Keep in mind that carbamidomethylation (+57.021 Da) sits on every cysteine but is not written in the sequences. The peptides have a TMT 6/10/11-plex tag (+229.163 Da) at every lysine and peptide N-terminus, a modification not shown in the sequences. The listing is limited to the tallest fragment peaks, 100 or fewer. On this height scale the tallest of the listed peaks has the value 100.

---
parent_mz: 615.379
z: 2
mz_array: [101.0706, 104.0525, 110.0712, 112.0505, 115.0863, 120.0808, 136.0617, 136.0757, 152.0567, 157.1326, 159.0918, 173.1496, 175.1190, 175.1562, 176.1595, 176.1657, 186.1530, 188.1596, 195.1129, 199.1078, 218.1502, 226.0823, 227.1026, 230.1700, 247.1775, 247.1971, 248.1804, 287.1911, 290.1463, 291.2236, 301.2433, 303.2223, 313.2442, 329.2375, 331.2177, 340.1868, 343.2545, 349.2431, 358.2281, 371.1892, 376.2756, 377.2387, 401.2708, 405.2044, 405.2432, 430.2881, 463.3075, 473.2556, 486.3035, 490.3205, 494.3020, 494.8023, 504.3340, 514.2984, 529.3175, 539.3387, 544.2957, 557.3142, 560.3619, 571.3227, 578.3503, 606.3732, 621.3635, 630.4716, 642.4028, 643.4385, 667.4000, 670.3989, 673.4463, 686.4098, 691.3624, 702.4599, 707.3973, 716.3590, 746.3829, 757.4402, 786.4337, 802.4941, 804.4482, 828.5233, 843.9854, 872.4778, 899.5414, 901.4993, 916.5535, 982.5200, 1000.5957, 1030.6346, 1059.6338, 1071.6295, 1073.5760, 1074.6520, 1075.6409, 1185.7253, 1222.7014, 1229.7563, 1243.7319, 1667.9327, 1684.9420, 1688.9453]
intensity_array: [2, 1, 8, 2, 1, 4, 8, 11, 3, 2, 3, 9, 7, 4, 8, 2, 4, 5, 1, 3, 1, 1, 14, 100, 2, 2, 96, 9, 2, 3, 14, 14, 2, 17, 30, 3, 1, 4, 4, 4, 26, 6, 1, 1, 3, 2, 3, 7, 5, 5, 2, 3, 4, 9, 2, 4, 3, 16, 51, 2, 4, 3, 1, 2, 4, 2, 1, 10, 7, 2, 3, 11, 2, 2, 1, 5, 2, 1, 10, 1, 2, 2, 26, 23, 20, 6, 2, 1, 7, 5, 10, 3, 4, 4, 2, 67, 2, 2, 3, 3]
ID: TPEIPSK, likely, 75%; alternatively TPELPSK, unlikely, 20%
The I/L forms fit the peaks equally well.
Neutral mass: 1228.743 Da
Marked peaks for the first candidate: 230.1700 [intact tag] | 303.2223 [a1] | 331.2177 [b1] | 340.1868 [int(PEI)] | 376.2756 [y1] | 463.3075 [y2] | 529.3175 [a3] | 557.3142 [b3] | 560.3619 [y3] | 606.3732 [prec-H2O(2+)] | 642.4028 [a4] | 670.3989 [b4] | 673.4463 [y4] | 802.4941 [y5] | 899.5414 [y6] | 1229.7563 [prec]

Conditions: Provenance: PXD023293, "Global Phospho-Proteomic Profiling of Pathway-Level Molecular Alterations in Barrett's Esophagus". The sample was prepared from Homo sapiens. Sample details: material: esophageal biopsy; multiplexed: Barrett's esophagus, paired adjacent normal and non-Barrett's control biopsies. Peptides were generated by digestion with trypsin. The instrument used was Q Exactive HF-X. Peaks come from MaxQuant's processed lists, in which most multiply charged fragments are given as 1+.